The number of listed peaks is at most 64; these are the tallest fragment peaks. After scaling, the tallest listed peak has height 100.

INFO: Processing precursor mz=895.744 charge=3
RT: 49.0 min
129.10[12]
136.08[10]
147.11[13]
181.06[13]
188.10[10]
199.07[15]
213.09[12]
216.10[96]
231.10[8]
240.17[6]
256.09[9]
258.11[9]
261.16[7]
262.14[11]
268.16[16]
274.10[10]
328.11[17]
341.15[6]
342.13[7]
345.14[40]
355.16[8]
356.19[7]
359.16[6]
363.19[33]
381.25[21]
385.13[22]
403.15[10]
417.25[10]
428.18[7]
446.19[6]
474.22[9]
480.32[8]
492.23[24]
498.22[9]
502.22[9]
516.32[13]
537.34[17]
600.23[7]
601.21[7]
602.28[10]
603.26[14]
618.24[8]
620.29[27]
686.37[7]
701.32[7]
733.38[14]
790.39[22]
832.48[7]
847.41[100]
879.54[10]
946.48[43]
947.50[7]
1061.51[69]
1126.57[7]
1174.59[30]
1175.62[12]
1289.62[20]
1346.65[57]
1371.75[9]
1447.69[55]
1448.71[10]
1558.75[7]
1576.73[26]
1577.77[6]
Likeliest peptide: FQAC[Carbamidomethyl]C[Carbamidomethyl]VKSQETGDLDVGGLQETDK [very strong]
Modifications: carbamidomethylation on C4 and carbamidomethylation on C5
Theoretical neutral mass: 2684.2058 Da
Intensity explained: 72%
Protein match: Fibulin-1 (FBLN1, P23142)
Location: 140-163
Species: Homo sapiens
Order not shown by the fragments: F1-Q9
Fragment ions:
m/z 847.41: y8
m/z 216.10: internal SQ
m/z 1061.51: y10
m/z 1346.65: y13
m/z 1447.69: y14
m/z 946.48: y9
m/z 345.14: internal SQE
m/z 363.19: y3
m/z 1174.59: y11
m/z 620.29: y5
m/z 1576.73: y15
m/z 492.23: y4
m/z 790.39: y7
m/z 1289.62: y12
m/z 733.38: y6
m/z 603.26: y5-NH3
m/z 147.11: y1
m/z 129.10: y1-H2O
m/z 213.09: internal ET-H2O
m/z 262.14: y2
m/z 403.15: internal ETGD
m/z 188.10: internal SQ-CO
m/z 274.10: internal TGD
m/z 602.28: y5-H2O
m/z 256.09: internal TGD-H2O
m/z 474.22: y4-H2O
m/z 258.11: internal QE
m/z 231.10: internal ET
m/z 356.19: internal GGLQ
m/z 341.15: internal QET-H2O
m/z 446.19: internal SQET
m/z 359.16: internal QET

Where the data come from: Sampled organism(s): Homo sapiens. Sample details: clinical group: histologically normal; time: adult; material: urinary bladder; extract: SDS-PAGE gel protein fractionation; method: gel fractionation, LTQ Orbitrap Elite; fraction: 14. The experiment used HCD for fragmentation.